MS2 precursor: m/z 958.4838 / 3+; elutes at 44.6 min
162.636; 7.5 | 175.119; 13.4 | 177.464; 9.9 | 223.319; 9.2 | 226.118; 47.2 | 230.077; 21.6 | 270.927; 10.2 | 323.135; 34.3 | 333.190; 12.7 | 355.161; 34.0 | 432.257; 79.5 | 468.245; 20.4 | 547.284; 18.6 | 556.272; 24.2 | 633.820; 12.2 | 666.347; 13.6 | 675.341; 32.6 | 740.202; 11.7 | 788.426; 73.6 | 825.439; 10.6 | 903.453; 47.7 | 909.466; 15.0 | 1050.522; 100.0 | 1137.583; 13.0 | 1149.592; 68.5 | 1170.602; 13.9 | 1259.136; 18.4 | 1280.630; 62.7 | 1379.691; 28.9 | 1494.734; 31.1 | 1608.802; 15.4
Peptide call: NN(+0.98)KPTPEQLKDIDVMVFDLQDVGTR
Reliability: 55%
Other candidates: N(+0.98)NKPTPEQLKDIDVMVFDLQDVGTR (35%)
Observed mass: 2872.430 Da
Identified fragments (best match): 175.119: y1 | 230.077: b2 | 333.190: y3 | 355.161: int. PEQ | 432.257: y4 | 468.245: int. PEQL | 547.284: y5 | 556.272: b5 | 633.820: b11(2+) | 666.347: int. PTPEQL | 675.341: y6 | 788.426: y7 | 903.453: y8 | 1050.522: y9 | 1149.592: y10 | 1280.630: y11 | 1494.734: b13

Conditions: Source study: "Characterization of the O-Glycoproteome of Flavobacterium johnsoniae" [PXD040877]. The sample is from Flavobacterium johnsoniae UW101. Enzymatic digestion was performed using trypsin. These spectra were measured on Orbitrap Fusion Lumos.